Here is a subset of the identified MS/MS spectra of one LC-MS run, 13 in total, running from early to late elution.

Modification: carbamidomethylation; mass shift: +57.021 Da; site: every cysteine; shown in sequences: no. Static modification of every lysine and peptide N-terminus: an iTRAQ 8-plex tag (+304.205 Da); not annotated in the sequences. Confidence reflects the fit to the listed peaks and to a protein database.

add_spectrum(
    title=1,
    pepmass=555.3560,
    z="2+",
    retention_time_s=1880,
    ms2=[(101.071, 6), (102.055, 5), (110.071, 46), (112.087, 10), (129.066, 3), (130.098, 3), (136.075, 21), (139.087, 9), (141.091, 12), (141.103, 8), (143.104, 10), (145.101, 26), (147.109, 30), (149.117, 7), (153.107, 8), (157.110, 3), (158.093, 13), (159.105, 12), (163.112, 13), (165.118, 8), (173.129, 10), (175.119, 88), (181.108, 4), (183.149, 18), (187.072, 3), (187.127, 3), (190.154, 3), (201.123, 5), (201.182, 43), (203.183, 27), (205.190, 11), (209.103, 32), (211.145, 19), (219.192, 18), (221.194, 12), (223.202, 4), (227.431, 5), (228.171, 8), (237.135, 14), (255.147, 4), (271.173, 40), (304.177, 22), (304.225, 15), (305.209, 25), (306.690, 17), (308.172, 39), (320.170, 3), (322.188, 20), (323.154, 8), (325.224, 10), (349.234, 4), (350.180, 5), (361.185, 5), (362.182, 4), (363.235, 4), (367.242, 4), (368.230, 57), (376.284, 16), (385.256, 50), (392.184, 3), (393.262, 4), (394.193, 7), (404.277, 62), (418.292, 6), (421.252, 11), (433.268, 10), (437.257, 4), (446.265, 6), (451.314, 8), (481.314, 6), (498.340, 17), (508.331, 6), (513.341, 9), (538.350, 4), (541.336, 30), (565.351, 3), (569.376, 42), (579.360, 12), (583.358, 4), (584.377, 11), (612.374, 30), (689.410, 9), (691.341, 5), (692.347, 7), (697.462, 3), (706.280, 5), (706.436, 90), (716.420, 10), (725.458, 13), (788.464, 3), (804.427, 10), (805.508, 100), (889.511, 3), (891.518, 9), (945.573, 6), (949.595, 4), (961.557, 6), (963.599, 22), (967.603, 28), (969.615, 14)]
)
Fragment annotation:
- y1 +R, 175.119
- y3 +PL, 385.256
- y4 +I, 498.340
- y5 +A, 569.376
- y6 +H, 706.436
- b1 +V, 404.277
- b2 +H, 541.336
- b3 +A, 612.374
- b4 +I, 725.458
- b4^2+, 363.235
- y1-H2O, 157.110
- y1-NH3, 158.093
- y2-NH3, 271.173
- y3-H2O, 367.242
- y3-NH3, 368.230
- y4-NH3, 481.314
- y6-NH3, 689.410
- a1, 376.284
- a2, 513.341
- a3, 584.377
- a4, 697.462
- internal-HA-CO, 181.108
- internal-IP-CO, 183.149
- internal-HA, 209.103
- internal-IP, 211.145
- internal-HAI, 322.188
- immonium H, 110.071
- immonium R-NH3, 112.087
Peptide matches:
#1 VHAIPLR (confidence 0.95)
Theoretical neutral mass: 1108.7024 Da
Observed mass: 1108.697 Da

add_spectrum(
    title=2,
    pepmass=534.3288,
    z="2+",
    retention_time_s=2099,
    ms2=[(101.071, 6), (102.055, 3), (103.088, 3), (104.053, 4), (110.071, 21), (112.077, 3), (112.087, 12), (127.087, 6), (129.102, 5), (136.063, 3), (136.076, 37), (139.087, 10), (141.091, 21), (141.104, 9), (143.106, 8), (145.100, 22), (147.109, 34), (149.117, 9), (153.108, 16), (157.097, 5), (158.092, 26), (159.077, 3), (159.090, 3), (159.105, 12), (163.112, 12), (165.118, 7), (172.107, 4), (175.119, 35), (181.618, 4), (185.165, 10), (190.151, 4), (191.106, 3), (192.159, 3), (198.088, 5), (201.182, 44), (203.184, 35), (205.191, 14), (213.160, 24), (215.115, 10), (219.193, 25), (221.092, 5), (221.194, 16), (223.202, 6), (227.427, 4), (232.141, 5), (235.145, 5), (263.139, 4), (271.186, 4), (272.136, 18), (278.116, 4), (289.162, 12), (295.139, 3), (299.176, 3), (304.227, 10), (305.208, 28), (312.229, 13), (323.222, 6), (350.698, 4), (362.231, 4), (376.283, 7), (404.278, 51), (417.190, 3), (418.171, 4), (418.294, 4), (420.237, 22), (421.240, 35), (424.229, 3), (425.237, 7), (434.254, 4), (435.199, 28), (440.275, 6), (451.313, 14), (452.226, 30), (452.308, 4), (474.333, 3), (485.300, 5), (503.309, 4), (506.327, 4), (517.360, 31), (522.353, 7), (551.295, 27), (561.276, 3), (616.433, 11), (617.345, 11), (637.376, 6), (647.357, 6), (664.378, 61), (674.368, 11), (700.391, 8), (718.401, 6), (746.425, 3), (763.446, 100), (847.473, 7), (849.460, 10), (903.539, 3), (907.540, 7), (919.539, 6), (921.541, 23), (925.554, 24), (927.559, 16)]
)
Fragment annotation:
- y1 +R, 175.119
- y2 +G, 232.141
- y3 +G, 289.162
- y4 +Y, 452.226
- y5 +V, 551.295
- y6 +L, 664.378
- b1 +V, 404.278
- b2 +L, 517.360
- b3 +V, 616.433
- y1-NH3, 158.092
- y2-NH3, 215.115
- y3-NH3, 272.136
- y4-NH3, 435.199
- y6-NH3, 647.357
- a1, 376.283
- internal-YGG, 278.116
- immonium R-NH3, 112.087
- immonium Y, 136.076
Peptide matches:
#1 VLVYGGR (confidence 0.99)
Theoretical neutral mass: 1066.6442 Da
Observed mass: 1066.643 Da

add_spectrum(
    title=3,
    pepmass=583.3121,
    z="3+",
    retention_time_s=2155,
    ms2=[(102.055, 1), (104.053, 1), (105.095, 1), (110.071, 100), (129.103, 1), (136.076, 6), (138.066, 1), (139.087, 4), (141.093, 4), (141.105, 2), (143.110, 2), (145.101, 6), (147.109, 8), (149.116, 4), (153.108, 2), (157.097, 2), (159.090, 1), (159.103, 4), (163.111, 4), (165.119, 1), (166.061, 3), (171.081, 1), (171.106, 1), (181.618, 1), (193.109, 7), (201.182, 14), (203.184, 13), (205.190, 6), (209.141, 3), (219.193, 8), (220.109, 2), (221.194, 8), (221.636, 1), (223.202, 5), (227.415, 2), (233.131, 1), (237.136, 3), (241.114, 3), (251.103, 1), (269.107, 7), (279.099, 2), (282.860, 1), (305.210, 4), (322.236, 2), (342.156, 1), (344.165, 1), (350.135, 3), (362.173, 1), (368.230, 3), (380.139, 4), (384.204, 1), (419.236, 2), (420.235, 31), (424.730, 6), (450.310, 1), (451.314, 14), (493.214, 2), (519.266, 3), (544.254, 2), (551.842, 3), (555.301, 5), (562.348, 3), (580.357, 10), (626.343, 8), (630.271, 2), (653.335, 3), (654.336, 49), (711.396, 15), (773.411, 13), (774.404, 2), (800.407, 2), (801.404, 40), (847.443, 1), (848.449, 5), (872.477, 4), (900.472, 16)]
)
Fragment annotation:
- y1 +K, 451.314
- y2 +E, 580.357
- y3 +M, 711.396
- y4 +H, 848.449
- y4^2+, 424.730
- b1 +D, 420.235
- b3 +YA, 654.336
- b4 +F, 801.404
- b5 +V, 900.472
- b6^2+ +H, 519.266
- y2-H2O, 562.348
- a2, 555.301
- a3, 626.343
- a4, 773.411
- a5, 872.477
- internal-HM, 269.107
- immonium E, 102.055
- immonium M, 104.053
- immonium H, 110.071
- immonium Y, 136.076
- cleaved tag, 305.210
Peptide matches:
#1 DYAFVHMEK (confidence 0.99)
Theoretical neutral mass: 1746.9225 Da
Observed mass: 1746.914 Da

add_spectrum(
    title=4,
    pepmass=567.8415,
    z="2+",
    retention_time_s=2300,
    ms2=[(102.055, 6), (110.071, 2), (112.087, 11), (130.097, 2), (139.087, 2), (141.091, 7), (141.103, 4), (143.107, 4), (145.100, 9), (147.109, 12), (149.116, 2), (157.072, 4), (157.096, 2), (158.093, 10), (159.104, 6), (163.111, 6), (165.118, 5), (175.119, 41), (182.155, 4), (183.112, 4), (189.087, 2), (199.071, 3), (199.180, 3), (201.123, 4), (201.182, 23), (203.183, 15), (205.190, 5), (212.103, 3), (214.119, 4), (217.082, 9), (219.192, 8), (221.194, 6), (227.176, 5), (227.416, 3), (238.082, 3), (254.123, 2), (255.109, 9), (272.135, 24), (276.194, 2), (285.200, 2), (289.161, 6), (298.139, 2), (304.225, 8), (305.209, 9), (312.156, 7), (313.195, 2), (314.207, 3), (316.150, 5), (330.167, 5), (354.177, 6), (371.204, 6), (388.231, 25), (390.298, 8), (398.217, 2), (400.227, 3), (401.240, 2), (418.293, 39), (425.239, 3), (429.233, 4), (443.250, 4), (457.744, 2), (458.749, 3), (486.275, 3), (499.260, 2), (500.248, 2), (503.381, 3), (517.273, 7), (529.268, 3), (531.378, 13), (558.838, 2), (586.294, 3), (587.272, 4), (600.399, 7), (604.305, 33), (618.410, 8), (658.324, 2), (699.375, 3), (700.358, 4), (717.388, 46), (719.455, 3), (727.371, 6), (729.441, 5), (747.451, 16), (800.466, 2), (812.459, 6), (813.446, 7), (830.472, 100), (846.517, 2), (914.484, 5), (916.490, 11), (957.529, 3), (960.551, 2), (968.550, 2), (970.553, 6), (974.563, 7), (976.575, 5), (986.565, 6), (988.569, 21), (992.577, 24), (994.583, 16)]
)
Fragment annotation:
- y1 +R, 175.119
- y2 +N, 289.161
- y3 +V, 388.231
- y4 +E, 517.273
- y5 +S, 604.305
- y6 +L, 717.388
- b1 +L, 418.293
- b2 +L, 531.378
- b3 +S, 618.410
- b4 +E, 747.451
- b5 +V, 846.517
- b6 +N, 960.551
- y1-NH3, 158.093
- y2-NH3, 272.135
- y3-NH3, 371.204
- y4-H2O, 499.260
- y4-NH3, 500.248
- y5-H2O, 586.294
- y5-NH3, 587.272
- y6-H2O, 699.375
- y6-NH3, 700.358
- b3-H2O, 600.399
- b4-H2O, 729.441
- a1, 390.298
- a2, 503.381
- a4, 719.455
- parent-H2O^2+, 558.838
- internal-SEV-H2O, 298.139
- internal-LSE-H2O, 312.156
- internal-SEV, 316.150
- internal-LSE, 330.167
- internal-LSEV, 429.233
- immonium E, 102.055
- immonium R-NH3, 112.087
- cleaved tag, 305.209
Peptide matches:
#1 LLSEVNR (confidence 0.99)
Theoretical neutral mass: 1133.6711 Da
Observed mass: 1133.668 Da

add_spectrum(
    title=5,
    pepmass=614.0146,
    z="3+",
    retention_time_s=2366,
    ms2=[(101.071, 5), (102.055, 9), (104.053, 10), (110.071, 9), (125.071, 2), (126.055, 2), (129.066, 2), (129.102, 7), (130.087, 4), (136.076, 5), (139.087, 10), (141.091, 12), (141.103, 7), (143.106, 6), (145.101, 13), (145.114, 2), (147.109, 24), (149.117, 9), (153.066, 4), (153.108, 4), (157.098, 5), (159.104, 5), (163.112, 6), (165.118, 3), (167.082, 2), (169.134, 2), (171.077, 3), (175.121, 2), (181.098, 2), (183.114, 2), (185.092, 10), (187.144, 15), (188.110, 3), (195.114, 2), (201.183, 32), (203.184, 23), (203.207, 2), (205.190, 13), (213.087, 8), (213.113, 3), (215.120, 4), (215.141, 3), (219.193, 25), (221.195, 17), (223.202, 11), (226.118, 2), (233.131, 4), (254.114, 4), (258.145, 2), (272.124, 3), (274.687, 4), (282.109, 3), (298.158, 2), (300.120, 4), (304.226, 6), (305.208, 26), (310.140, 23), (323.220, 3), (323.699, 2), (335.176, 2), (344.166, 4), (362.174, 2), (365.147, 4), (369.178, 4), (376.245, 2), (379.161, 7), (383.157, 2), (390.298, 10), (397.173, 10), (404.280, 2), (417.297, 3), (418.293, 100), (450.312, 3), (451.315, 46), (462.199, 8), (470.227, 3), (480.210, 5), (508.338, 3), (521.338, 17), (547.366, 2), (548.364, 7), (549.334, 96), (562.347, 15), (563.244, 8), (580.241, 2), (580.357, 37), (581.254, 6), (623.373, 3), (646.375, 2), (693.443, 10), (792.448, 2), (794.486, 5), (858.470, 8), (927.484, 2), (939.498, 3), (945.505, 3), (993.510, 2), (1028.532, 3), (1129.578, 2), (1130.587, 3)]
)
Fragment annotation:
- y1 +K, 451.315
- y2 +E, 580.357
- y3 +I, 693.443
- y4 +T, 794.486
- b1 +L, 418.293
- b2 +M, 549.334
- b3 +P, 646.375
- b5 +PD, 858.470
- b6 +S, 945.505
- y2-H2O, 562.347
- b6-H2O, 927.484
- b7-H2O, 1028.532
- b8-H2O, 1129.578
- a1, 390.298
- a2, 521.338
- internal-PD-CO, 185.092
- internal-PD, 213.087
- internal-PDS-H2O, 282.109
- internal-PDS, 300.120
- internal-PPD, 310.140
- internal-PPDS, 397.173
- immonium E, 102.055
- immonium M, 104.053
- cleaved tag, 305.208
- b8-H2O iso1, 1130.587
Peptide matches:
#1 LMPPDSTTIEK (confidence 0.99)
Theoretical neutral mass: 1839.0273 Da
Observed mass: 1839.022 Da

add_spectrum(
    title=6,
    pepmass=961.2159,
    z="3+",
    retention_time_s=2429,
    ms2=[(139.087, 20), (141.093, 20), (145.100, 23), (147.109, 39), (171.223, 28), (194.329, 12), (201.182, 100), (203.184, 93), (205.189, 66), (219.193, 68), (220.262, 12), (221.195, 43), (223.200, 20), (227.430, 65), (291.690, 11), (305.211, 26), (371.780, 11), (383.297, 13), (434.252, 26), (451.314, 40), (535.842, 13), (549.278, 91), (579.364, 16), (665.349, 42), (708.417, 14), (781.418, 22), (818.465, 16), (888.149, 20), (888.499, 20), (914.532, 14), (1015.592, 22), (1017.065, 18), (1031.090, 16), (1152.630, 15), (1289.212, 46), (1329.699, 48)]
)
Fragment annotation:
- y1 +K, 451.314
- y3 +EQ, 708.417
- b1 +E, 434.252
- b2 +D, 549.278
- b4 +LR, 818.465
- b9, 1329.699
- b9^2+, 665.349
- b13^2+, 1031.090
- b5-NH3, 914.532
- cleaved tag, 305.211
Peptide matches:
#1 EDLRLPEGDLGKEIEQK (confidence 0.90)
Theoretical neutral mass: 2880.6325 Da
Observed mass: 2880.626 Da

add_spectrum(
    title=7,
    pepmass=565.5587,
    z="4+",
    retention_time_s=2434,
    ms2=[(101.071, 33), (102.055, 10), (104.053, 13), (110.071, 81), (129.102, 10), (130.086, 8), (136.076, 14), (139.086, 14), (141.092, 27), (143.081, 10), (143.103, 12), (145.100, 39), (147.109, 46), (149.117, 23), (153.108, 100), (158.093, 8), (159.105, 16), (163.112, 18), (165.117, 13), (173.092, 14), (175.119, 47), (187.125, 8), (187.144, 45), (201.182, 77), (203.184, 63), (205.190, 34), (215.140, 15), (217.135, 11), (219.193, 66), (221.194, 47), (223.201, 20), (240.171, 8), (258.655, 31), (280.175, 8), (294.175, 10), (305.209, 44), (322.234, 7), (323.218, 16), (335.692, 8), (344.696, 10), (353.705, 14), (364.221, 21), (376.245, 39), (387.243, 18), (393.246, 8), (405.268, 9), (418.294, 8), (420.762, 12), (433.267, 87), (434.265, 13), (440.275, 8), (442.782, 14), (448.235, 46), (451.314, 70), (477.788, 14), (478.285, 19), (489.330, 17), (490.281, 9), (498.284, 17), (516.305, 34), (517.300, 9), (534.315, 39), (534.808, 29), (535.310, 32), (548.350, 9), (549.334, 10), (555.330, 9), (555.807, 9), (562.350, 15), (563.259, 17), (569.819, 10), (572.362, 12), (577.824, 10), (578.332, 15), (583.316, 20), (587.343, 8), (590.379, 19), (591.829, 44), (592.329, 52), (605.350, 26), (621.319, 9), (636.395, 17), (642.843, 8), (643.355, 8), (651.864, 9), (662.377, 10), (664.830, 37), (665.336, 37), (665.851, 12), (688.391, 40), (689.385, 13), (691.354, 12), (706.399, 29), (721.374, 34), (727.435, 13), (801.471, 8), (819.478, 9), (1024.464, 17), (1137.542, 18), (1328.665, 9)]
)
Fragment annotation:
- y1 +K, 451.314
- y3 +GQ, 636.395
- b1 +A, 376.245
- b2 +I, 489.330
- b3 +T, 590.379
- b4 +H, 727.435
- b4^2+, 364.221
- b5^2+ +L, 420.762
- b6^2+ +N, 477.788
- b7^2+ +N, 534.808
- b8^2+ +N, 591.829
- y2-NH3, 562.350
- b3-H2O, 572.362
- b8-NH3^2+, 583.316
- immonium Q, 101.071
- immonium M, 104.053
- immonium H, 110.071
- cleaved tag, 305.209
- b7^2+ iso1, 535.310
- b8^2+ iso1, 592.329
Peptide matches:
#1 AITHLNNNFM(ox)FGQK (confidence 0.99)
Theoretical neutral mass: 2258.2091 Da
Observed mass: 2258.206 Da

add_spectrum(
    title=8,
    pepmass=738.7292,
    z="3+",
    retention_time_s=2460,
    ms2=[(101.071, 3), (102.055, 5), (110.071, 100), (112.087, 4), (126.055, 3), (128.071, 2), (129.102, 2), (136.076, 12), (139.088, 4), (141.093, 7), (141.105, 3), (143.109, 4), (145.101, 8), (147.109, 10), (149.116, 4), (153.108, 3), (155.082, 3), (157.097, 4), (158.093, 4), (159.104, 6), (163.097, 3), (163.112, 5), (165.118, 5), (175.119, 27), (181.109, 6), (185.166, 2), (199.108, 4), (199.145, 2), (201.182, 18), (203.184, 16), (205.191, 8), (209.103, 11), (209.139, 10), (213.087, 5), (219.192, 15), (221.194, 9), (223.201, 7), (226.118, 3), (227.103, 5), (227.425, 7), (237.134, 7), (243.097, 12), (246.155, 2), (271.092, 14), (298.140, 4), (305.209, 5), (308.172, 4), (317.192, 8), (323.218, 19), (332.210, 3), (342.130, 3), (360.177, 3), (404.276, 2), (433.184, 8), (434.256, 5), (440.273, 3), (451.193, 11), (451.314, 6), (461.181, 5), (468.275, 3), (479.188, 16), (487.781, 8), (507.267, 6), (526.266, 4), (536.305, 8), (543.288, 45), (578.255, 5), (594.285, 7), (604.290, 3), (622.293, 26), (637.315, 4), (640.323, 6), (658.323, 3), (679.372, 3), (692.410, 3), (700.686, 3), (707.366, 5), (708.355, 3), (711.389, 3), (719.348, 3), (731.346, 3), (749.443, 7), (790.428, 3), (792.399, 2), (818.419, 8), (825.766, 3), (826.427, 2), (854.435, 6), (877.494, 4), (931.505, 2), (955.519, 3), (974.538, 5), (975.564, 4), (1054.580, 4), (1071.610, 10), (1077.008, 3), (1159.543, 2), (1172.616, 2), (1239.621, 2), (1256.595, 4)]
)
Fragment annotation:
- y1 +R, 175.119
- y2 +A, 246.155
- y6, 692.410
- y7 +G, 749.443
- y8 +Q, 877.494
- y9 +P, 974.538
- y9^2+, 487.781
- y10 +P, 1071.610
- y10^2+, 536.305
- b2 +SD, 507.267
- b3 +D, 622.293
- b4 +P, 719.348
- b5 +V, 818.419
- b6 +L, 931.505
- y1-NH3, 158.093
- y10-NH3, 1054.580
- b3-H2O, 604.290
- internal-HVA, 308.172
- immonium Q, 101.071
- immonium H, 110.071
- immonium R-NH3, 112.087
- cleaved tag, 305.209
Peptide matches:
#1 SDDPVLPDPPQGPLHVAR (confidence 0.99)
Theoretical neutral mass: 2213.1747 Da
Observed mass: 2213.166 Da

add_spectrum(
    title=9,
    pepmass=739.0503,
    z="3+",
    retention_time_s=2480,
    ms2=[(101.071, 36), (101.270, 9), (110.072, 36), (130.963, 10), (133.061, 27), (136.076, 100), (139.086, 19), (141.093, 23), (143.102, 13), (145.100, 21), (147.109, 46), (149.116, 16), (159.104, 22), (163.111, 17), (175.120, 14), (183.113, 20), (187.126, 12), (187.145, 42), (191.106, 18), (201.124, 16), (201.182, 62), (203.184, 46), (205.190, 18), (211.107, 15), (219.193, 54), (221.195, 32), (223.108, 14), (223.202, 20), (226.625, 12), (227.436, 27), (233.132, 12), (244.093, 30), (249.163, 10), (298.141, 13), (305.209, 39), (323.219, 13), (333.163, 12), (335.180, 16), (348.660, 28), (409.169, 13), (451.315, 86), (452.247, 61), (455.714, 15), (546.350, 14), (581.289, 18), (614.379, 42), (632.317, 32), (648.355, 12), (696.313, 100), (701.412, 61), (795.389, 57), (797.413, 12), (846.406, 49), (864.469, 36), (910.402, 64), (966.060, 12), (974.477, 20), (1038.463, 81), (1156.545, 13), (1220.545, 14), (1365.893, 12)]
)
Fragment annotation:
- y1 +K, 451.315
- y2 +Y, 614.379
- y3 +S, 701.412
- y4 +Y, 864.469
- b1 +M(ox), 452.247
- b2 +E, 581.289
- b3 +D, 696.313
- b4 +V, 795.389
- b5 +D, 910.402
- b6 +Q, 1038.463
- b3-CH4SO, 632.317
- b5-CH4SO, 846.406
- immonium Q, 101.071
- immonium Y, 136.076
- cleaved tag, 305.209
Peptide matches:
#1 M(ox)EDVDQVTLYSYK (confidence 0.99)
Theoretical neutral mass: 2214.1340 Da
Observed mass: 2214.129 Da

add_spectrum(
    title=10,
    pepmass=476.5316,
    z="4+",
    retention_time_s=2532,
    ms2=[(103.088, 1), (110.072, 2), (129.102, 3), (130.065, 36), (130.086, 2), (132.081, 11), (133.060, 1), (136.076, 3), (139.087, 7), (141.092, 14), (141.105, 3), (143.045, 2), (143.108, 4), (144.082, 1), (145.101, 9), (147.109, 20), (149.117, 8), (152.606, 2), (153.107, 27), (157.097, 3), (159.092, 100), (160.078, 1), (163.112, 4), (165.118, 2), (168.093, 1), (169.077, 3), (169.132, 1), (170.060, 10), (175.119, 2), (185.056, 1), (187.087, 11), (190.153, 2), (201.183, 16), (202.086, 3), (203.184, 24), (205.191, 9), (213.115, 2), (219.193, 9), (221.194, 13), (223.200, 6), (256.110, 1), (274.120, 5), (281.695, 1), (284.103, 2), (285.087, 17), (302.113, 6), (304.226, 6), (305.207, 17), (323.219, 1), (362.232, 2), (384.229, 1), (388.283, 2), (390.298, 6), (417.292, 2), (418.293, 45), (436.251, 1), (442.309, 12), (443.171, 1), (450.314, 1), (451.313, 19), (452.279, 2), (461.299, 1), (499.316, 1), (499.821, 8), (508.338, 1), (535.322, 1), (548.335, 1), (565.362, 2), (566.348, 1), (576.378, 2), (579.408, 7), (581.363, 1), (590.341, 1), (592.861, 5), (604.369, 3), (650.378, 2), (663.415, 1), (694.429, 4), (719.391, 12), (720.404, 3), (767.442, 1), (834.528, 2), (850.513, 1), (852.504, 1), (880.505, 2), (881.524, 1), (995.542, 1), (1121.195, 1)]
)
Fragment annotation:
- y1 +K, 451.313
- y2^2+ +K, 442.309
- y3^2+ +D, 499.821
- y4^2+ +W, 592.861
- y5^2+ +D, 650.378
- b1 +L, 418.293
- b2 +W, 604.369
- b3 +D, 719.391
- a1, 390.298
- a2, 576.378
- immonium W, 159.092
- cleaved tag, 305.207
Peptide matches:
#1 LWDWDKK (confidence 0.99)
Theoretical neutral mass: 1902.1131 Da
Observed mass: 1902.097 Da

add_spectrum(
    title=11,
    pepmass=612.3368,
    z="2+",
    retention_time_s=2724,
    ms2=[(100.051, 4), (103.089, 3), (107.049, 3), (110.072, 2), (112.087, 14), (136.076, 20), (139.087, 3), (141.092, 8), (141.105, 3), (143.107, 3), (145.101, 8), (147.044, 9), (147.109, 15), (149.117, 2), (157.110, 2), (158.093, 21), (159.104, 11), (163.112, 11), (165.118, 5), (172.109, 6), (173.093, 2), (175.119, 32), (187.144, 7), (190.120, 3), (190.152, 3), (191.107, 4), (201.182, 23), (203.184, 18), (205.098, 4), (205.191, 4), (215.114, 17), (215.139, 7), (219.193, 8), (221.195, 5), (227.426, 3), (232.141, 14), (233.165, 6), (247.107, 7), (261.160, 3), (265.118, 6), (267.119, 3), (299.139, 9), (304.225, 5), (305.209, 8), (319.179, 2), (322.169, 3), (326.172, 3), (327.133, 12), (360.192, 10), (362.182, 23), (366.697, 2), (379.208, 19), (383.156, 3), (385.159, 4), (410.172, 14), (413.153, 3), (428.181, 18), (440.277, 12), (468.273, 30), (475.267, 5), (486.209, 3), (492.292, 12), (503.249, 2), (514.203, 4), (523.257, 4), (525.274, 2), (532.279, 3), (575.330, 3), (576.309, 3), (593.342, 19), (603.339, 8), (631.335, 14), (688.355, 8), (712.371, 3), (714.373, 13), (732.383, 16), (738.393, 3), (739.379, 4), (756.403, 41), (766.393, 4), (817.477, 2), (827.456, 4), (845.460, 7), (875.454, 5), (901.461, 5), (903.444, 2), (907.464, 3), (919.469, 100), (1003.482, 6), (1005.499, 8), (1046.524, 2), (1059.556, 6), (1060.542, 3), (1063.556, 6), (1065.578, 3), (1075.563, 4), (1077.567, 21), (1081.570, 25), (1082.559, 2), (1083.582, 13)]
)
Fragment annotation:
- y1 +R, 175.119
- y2 +G, 232.141
- y3 +F, 379.208
- y4 +L, 492.292
- y5 +T, 593.342
- y6 +Y, 756.403
- b1 +Y, 468.273
- b2 +Y, 631.335
- b3 +T, 732.383
- b4 +L, 845.460
- y1-NH3, 158.093
- y2-NH3, 215.114
- y3-NH3, 362.182
- y4-NH3, 475.267
- y5-H2O, 575.330
- y5-NH3, 576.309
- y6-H2O, 738.393
- y6-NH3, 739.379
- b3-H2O, 714.373
- b4-H2O, 827.456
- a1, 440.277
- a4, 817.477
- parent-H2O^2+, 603.339
- internal-YTLF, 525.274
- immonium R-NH3, 112.087
- immonium Y, 136.076
Peptide matches:
#1 YYTLFGR (confidence 0.99)
Theoretical neutral mass: 1222.6653 Da
Observed mass: 1222.659 Da

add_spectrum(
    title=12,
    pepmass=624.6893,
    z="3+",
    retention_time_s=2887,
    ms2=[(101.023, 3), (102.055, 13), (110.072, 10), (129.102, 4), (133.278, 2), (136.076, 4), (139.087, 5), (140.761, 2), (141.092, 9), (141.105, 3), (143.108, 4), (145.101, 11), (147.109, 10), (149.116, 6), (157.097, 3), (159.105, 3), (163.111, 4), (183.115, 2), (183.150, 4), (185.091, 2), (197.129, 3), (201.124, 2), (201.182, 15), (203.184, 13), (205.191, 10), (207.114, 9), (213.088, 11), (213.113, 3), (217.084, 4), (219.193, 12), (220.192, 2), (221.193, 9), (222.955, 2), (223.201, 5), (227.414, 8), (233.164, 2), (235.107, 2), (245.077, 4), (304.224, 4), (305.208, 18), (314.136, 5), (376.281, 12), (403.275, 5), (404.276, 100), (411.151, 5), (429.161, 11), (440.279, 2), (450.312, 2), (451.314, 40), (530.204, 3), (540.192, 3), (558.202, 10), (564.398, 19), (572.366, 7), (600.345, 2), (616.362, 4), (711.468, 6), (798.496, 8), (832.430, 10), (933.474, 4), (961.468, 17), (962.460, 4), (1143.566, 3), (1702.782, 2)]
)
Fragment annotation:
- y1 +K, 451.314
- y2 +L, 564.398
- y3 +F, 711.468
- y4 +S, 798.496
- b1 +V, 404.276
- b3 +PD, 616.362
- b5 +TD, 832.430
- b6 +E, 961.468
- b8-H2O, 1143.566
- a1, 376.281
- a6, 933.474
- internal-IS, 201.124
- internal-SF, 235.107
- internal-DE, 245.077
- internal-PDTD, 429.161
- internal-PDTDE, 558.202
- immonium E, 102.055
- cleaved tag, 305.208
Peptide matches:
#1 VPDTDEISFLK (confidence 0.99)
Theoretical neutral mass: 1871.0502 Da
Observed mass: 1871.046 Da

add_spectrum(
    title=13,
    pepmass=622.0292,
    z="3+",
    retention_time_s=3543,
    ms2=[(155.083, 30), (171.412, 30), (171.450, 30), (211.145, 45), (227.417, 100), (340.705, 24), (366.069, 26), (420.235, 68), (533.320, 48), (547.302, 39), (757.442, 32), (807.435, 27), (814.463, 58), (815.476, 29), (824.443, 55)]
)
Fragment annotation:
- y4, 547.302
- y6 +PL, 757.442
- y7 +G, 814.463
- b1 +D, 420.235
- b2 +L, 533.320
- b5 +FSG, 824.443
- internal-GP, 155.083
- internal-PL, 211.145
Peptide matches:
#1 DLFSGLIGPLIVCR (confidence 0.90)
Theoretical neutral mass: 1863.0595 Da
Observed mass: 1863.066 Da

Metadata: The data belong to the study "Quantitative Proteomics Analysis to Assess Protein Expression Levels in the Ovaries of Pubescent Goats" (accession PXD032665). Organism of origin: Capra hircus. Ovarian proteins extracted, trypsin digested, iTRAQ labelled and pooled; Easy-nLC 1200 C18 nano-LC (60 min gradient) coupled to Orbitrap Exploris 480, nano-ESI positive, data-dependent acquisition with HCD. Recorded for this sample: strain: Anhui white goat; material: ovary; itraq mix: prepubertal and pubertal ovaries. The protein sample was treated with trypsin for digestion.